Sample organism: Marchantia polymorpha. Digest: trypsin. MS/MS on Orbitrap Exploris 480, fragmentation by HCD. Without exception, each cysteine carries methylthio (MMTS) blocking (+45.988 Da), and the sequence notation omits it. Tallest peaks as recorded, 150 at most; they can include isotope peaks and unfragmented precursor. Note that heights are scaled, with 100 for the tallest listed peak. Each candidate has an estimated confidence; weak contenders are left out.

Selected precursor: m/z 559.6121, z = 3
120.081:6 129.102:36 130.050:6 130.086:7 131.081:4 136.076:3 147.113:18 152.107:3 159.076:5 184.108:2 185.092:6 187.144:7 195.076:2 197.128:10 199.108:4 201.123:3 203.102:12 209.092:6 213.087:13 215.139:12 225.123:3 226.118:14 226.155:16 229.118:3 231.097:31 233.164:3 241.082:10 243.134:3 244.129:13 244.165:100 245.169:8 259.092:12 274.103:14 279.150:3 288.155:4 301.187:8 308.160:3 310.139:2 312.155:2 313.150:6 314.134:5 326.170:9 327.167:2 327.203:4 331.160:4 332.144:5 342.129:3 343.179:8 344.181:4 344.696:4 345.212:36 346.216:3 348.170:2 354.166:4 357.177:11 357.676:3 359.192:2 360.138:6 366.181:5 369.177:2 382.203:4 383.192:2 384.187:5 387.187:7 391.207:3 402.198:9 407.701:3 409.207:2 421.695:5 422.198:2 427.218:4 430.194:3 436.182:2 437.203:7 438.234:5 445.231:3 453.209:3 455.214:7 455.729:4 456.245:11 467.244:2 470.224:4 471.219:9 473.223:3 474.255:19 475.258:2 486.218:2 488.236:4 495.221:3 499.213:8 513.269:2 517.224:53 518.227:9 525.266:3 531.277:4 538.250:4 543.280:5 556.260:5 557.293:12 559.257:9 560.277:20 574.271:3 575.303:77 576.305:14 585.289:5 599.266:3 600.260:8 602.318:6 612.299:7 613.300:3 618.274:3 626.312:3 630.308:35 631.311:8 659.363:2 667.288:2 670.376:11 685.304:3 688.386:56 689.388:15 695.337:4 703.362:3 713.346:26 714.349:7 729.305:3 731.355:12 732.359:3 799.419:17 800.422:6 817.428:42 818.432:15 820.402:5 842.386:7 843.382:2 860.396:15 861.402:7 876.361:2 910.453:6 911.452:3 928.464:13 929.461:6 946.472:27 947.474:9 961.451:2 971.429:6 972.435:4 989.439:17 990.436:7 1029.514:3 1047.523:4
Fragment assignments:
129.102  y_1-H2O
130.086  y_1-NH3
131.081  int(SA-CO)
147.113  y_1
159.076  int(SA)
187.144  int(LT-CO)
197.128  int(LT-H2O)
199.108  int(TP)
203.102  int(TE-CO)
213.087  int(TE-H2O)
215.139  int(LT)
225.123  int(EL-H2O)
226.118  b_2-H2O
226.155  y_2-H2O
229.118  y_4-NH3++
231.097  int(TE)
241.082  int(EE-H2O)
243.134  int(EL)
244.129  b_2
244.165  y_2
245.169  y_2 M+1
259.092  int(EE)
274.103  int(SAD)
279.150  y_5-H2O++
288.155  y_5++
313.150  b_3-H2O
314.134  b_3-NH3
326.170  int(LTE-H2O)
327.203  y_3-H2O
331.160  b_3
332.144  int(TET)
342.129  int(TEE-H2O)
344.181  int(LTE)
344.696  y_6++
345.212  y_3
346.216  y_3 M+1
357.177  b_7-H2O++
357.676  b_7-H2O++ M+1
360.138  int(TEE)
366.181  b_7++
384.187  b_4-H2O
387.187  int(SADL)
402.198  b_4
421.695  b_8-H2O++
422.198  b_8-H2O++ M+1
445.231  int(LTET)
456.245  y_4-H2O
473.223  int(LTEE)
474.255  y_4
475.258  y_4 M+1
486.218  b_9-H2O++
495.221  b_9++
499.213  b_5-H2O
517.224  b_5
518.227  b_5 M+1
557.293  y_5-H2O
575.303  y_5
576.305  y_5 M+1
602.318  a_6
612.299  b_6-H2O
613.300  b_6-H2O M+1
630.308  b_6
631.311  b_6 M+1
670.376  y_6-H2O
688.386  y_6
689.388  y_6 M+1
703.362  a_7
713.346  b_7-H2O
714.349  b_7-H2O M+1
731.355  b_7
732.359  b_7 M+1
799.419  y_7-H2O
800.422  y_7-H2O M+1
817.428  y_7
818.432  y_7 M+1
842.386  b_8-H2O
843.382  b_8-H2O M+1
860.396  b_8
861.402  b_8 M+1
928.464  y_8-H2O
929.461  y_8-H2O M+1
946.472  y_8
947.474  y_8 M+1
961.451  a_9
971.429  b_9-H2O
972.435  b_9-H2O M+1
989.439  b_9
990.436  b_9 M+1
1029.514  y_9-H2O
1047.523  y_9
Top hit: DKSADLTEELTETPK, almost certain, 99%
Explained intensity: 81% | Residues whose order the peaks leave open: D1-K2